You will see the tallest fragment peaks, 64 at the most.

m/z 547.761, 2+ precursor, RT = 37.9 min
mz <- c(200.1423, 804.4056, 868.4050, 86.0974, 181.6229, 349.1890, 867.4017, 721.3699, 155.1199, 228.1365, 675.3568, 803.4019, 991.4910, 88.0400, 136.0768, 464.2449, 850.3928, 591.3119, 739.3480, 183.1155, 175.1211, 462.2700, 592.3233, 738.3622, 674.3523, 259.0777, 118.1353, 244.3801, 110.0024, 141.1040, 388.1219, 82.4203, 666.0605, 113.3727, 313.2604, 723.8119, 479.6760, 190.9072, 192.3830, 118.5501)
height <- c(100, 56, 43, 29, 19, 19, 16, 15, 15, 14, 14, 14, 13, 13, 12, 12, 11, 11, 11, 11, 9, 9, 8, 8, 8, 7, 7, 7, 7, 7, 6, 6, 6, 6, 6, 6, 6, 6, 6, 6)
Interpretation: NIEM(ox)EISSR [0.99]
Calculated mass: 1093.5074 Da | Matched intensity: 40% | Bond coverage: 6 of 8 | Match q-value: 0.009 | Protein: UPF0496 protein At3g28290 (At3g28290, P0DI78) | Position in protein: 204-212 | Residues whose order the peaks leave open: N1-I2
Interpreted peaks: a_2 = 200.1423; imm. L/I = 86.0974; y_3 = 349.1890; y_7 = 867.4017; b_2 = 228.1365; y_7-CH4SO = 803.4019; y_5 = 591.3119; y_1 = 175.1211; y_4 = 462.2700; y_6 = 738.3622; y_6-CH4SO = 674.3523

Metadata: The sample comes from Arabidopsis thaliana. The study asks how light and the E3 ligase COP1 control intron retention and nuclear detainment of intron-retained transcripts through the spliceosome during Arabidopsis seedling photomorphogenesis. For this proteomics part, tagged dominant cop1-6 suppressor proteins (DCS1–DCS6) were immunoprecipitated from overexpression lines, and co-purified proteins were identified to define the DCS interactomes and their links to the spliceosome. Conditions of this sample: genotype: DCS1 overexpression (YFP tag); treatment: immunoprecipitation bait DCS1 (YFP tag). Proteolysis was carried out with trypsin. The peptide ions were fragmented by HCD; the mass spectrometer was Orbitrap Fusion.